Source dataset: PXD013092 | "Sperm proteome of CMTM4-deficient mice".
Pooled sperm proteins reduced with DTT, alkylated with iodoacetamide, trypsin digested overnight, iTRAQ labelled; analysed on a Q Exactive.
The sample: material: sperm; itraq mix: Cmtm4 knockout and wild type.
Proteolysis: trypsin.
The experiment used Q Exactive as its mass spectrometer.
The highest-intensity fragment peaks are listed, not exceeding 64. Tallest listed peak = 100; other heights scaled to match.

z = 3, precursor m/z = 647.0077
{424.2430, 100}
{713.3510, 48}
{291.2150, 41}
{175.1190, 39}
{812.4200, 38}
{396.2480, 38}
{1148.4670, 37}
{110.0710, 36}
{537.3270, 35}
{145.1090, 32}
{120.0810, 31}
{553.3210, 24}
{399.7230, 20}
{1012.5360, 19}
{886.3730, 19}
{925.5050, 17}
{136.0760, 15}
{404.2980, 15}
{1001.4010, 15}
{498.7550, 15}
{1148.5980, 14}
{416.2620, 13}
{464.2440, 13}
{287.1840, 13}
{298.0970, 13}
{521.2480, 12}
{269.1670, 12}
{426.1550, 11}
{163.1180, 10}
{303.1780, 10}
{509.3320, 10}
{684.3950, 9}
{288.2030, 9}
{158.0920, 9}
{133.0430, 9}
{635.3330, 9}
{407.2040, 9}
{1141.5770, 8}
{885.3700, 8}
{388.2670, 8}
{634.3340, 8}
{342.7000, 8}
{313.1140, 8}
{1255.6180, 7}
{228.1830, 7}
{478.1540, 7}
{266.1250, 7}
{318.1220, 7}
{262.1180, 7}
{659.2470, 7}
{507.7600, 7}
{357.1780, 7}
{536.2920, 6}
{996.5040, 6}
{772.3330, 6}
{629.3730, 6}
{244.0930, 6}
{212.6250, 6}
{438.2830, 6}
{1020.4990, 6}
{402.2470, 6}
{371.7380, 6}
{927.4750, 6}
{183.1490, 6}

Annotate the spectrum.
175.1190 is y1, 288.2030 is y2, 416.2620 is y3, 553.3210 is y4, 713.3510 is y5, 357.1780 is y5^2, 812.4200 is y6, 925.5050 is y7, 1012.5360 is y8, 1141.5770 is y9, 1255.6180 is y10, 287.1840 is b2, 424.2430 is b3, 212.6250 is b3^2, 537.3270 is b4, 269.1670 is b4^2, 684.3950 is b5, 342.7000 is b5^2, 399.7230 is b6^2, 927.4750 is b7, 464.2440 is b7^2, 507.7600 is b8^2, 158.0920 is y1-NH3, 536.2920 is y4-NH3, 996.5040 is b8-H2O, 498.7550 is b8-H2O^2, 396.2480 is a3, 509.3320 is a4, 244.0930 is internal NE, 262.1180 is internal FN, 266.1250 is internal HQ, 298.0970 is internal C[+57.0215]H, 426.1550 is internal C[+57.0215]HQ, 110.0710 is imm. H, 120.0810 is imm. F, 133.0430 is imm. C(cam), 145.1090 is cleaved tag

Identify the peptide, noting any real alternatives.
[+144.1021]-AAHIFNESLVC[+57.0215]HQIR - 0.99

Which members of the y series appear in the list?
y1, y2, y3, y4, y5, y6, y7, y8, y9 and y10.

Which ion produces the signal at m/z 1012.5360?
At m/z 1012.5360: y8, corresponding to the last 8 residues (SLVCHQIR), charge 1+.

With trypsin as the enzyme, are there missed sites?
Zero missed sites.

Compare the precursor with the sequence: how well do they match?
The deviation from the calculated m/z of 647.0078 is -0.2 ppm.